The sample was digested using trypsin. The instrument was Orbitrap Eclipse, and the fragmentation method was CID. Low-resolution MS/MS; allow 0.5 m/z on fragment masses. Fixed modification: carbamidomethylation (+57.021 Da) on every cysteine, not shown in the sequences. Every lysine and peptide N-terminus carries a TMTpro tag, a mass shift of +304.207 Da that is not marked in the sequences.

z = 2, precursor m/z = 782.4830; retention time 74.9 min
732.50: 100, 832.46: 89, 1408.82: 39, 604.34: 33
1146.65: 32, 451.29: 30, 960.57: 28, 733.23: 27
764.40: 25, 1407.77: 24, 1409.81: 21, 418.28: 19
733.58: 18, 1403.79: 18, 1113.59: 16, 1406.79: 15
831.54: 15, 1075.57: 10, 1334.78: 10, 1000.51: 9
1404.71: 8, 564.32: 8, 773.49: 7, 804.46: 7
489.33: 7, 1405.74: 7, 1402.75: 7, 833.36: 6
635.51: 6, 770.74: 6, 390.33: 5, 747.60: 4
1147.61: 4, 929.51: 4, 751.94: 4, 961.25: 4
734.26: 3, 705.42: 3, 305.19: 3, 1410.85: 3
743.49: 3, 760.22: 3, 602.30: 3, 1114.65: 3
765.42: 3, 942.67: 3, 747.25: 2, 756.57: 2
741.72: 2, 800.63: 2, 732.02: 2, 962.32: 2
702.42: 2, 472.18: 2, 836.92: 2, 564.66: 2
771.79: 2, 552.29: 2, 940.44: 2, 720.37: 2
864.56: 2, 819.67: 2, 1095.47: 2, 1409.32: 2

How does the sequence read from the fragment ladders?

A precursor at m/z 782.4830 with charge 2+ means a neutral mass of 1562.951 Da.

y ladder from the C-terminus, baseline water + proton = 19.018:
y1 451.29: +432.27 = K(+304.21)
y2 564.32: +113.03 = L/I
y3 635.51: +71.19 = A
y4 732.50: +96.99 = P
y5 831.54: +99.04 = V
y6 960.57: +129.03 = E
y7 1075.57: +115.00 = D
y8 1146.65: +71.08 = A
What remains between the final y ion and the whole peptide (MH+)? 417.31 = L/I with the terminal +304.21

We read the b series from the N-terminus, starting from a proton (1.007):
b1 418.28: +417.27 = L/I with the terminal +304.21
b2 489.33: +71.05 = A
b3 604.34: +115.01 = D
b5 832.46: +228.12 = a gap, perhaps D + L/I, or E + V, or M + P, or N + N
b6 929.51: +97.05 = P
b7 1000.51: +71.00 = A
b8 1113.59: +113.08 = L/I
Gap between the last b ion and the whole peptide (MH+, less water): 432.36 = K(+304.21)

The match is IADEVPALK (calculated mass 1562.953 Da). Caveat: nothing in these steps tells L from I.

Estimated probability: 99%
Peak identities: 390.33 [a1]; 418.28 [b1]; 451.29 [y1]; 489.33 [b2]; 564.32 [y2]; 604.34 [b3]; 635.51 [y3]; 705.42 [a4]; 732.50 [y4]; 773.49 [precursor-18^2]; 804.46 [a5]; 831.54 [y5]; 832.46 [b5]; 833.36 [b5 iso1]; 929.51 [b6]; 942.67 [y6-18]; 960.57 [y6]; 1000.51 [b7]; 1075.57 [y7]; 1113.59 [b8]; 1114.65 [b8 iso1]; 1146.65 [y8]; 1147.61 [y8 iso1]